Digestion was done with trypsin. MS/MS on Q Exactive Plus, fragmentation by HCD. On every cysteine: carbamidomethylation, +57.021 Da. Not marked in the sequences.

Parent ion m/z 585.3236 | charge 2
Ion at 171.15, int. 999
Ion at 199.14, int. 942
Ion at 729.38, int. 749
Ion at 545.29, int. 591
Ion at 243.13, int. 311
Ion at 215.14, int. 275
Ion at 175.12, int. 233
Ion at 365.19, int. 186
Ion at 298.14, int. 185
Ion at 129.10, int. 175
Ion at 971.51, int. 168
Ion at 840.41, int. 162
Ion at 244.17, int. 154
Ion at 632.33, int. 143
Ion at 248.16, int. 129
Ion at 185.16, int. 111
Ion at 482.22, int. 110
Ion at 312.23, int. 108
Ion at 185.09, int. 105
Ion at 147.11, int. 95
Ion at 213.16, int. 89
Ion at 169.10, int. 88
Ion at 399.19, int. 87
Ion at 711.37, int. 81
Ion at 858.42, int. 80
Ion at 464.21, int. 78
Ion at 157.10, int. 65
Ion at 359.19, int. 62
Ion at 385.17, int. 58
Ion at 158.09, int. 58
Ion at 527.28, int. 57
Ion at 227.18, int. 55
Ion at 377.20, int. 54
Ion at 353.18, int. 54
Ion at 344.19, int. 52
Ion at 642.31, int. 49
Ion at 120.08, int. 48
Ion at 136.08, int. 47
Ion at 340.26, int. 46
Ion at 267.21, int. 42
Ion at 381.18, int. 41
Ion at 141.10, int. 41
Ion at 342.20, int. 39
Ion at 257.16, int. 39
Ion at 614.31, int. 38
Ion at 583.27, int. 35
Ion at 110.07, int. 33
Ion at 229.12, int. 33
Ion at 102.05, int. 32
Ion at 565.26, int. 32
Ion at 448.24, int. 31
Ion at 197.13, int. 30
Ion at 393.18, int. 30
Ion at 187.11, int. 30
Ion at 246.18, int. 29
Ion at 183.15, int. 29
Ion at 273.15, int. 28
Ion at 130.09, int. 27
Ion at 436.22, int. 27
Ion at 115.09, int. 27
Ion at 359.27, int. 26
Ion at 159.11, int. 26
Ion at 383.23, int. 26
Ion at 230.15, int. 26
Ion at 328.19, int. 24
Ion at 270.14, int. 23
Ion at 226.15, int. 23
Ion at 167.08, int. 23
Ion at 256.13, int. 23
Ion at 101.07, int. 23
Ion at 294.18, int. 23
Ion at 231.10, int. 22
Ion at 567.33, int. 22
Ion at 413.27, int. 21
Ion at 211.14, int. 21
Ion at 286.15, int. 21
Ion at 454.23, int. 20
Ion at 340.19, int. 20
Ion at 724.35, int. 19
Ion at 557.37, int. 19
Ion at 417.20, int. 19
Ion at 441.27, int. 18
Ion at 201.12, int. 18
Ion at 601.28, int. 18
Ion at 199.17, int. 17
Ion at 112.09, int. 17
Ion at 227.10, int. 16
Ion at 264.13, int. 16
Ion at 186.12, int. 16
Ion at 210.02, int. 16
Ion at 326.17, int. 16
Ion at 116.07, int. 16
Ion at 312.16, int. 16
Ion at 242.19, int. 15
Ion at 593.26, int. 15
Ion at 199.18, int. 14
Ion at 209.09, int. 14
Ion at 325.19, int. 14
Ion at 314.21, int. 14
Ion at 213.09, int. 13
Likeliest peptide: VVIEPSPAETK
Assignment confidence: 0.99
Modifications: none
Monoisotopic mass: 1168.6340 Da
Mass error: -1.1 ppm
Order not shown by the fragments: none
What each peak is: 147.11 is y1; 248.16 is y2; 377.20 is y3; 448.24 is y4; 545.29 is y5; 273.15 is y5++; 632.33 is y6; 729.38 is y7; 365.19 is y7++; 858.42 is y8; 971.51 is y9; 199.14 is b2; 312.23 is b3; 441.27 is b4; 129.10 is y1-H2O; 130.09 is y1-NH3; 230.15 is y2-H2O; 359.19 is y3-H2O; 527.28 is y5-H2O; 614.31 is y6-H2O; 711.37 is y7-H2O; 840.41 is y8-H2O; 171.15 is a2; 413.27 is a4; 141.10 is internal-PA-CO; 157.10 is internal-PS-CO; 167.08 is internal-PS-H2O; 169.10 is internal-PA; 185.09 is internal-PS; 185.16 is internal-VI-CO; 209.09 is internal-EP-H2O; 213.09 is internal-ET-H2O; 213.16 is internal-VI; 215.14 is internal-IE-CO; 227.10 is internal-EP; 231.10 is internal-ET; 243.13 is internal-IE; 256.13 is internal-SPA; 298.14 is internal-PAE; 340.19 is internal-IEP; 342.20 is internal-VIE; 353.18 is internal-PSPA; 385.17 is internal-SPAE; 399.19 is internal-PAET; 482.22 is internal-PSPAE; 583.27 is internal-PSPAET; 102.05 is immonium E